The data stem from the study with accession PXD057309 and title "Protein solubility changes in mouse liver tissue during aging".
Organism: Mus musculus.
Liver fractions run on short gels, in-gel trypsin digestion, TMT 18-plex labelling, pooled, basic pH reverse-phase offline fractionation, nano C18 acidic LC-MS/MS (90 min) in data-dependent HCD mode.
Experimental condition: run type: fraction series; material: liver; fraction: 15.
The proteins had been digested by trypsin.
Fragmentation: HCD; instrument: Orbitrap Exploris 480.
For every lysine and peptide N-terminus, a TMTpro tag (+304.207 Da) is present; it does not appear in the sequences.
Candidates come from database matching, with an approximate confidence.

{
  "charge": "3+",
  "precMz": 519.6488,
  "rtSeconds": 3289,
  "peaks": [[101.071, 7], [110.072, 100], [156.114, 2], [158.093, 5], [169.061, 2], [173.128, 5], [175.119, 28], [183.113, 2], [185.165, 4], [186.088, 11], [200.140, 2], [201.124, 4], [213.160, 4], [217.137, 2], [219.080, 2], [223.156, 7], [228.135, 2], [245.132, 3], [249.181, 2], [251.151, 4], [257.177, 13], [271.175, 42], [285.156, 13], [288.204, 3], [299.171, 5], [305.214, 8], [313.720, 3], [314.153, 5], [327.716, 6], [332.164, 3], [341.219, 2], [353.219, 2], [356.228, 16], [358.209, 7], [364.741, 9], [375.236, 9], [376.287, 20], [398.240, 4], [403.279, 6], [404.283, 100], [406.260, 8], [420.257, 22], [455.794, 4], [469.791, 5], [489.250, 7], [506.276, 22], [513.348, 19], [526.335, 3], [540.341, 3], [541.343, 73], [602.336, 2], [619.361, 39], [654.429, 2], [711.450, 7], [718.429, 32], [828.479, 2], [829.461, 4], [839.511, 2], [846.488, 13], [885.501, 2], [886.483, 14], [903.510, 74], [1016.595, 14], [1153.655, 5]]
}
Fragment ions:
- imm. Q, 101.071
- imm. H, 110.072
- y1-17, 158.093
- internal-SI-28, 173.128
- y1, 175.119
- internal-SI-18, 183.113
- internal-VI-28, 185.165
- internal-GQ, 186.088
- internal-QV-28, 200.140
- internal-SI, 201.124
- internal-VI, 213.160
- internal-IM-28, 217.137
- internal-MS, 219.080
- internal-HI-28, 223.156
- internal-QV, 228.135
- internal-IM, 245.132
- internal-HI, 251.151
- b2^2, 271.175
- internal-GQV, 285.156
- y2, 288.204
- internal-IGQ, 299.171
- tag ion, 305.214
- internal-IMS-18, 314.153
- b3^2, 327.716
- internal-IMS, 332.164
- internal-QVI, 341.219
- b4^2, 356.228
- y3-17, 358.209
- y3, 375.236
- a1, 376.287
- internal-IGQV, 398.240
- b1, 404.283
- b5^2, 420.257
- b6^2, 469.791
- y4-17, 489.250
- y4, 506.276
- a2, 513.348
- b7^2, 526.335
- b2, 541.343
- y5-17, 602.336
- y5, 619.361
- b3, 654.429
- b4, 711.450
- y6, 718.429
- y7-18, 828.479
- y7-17, 829.461
- b5, 839.511
- y7, 846.488
- y8-18, 885.501
- y8-17, 886.483
- y8, 903.510
- y9, 1016.595
- y10, 1153.655
Match: VHIGQVIMSIR [99%]
Calculated mass: 1555.9193 Da; Matched intensity: 94%; Observed mass: 1555.925 Da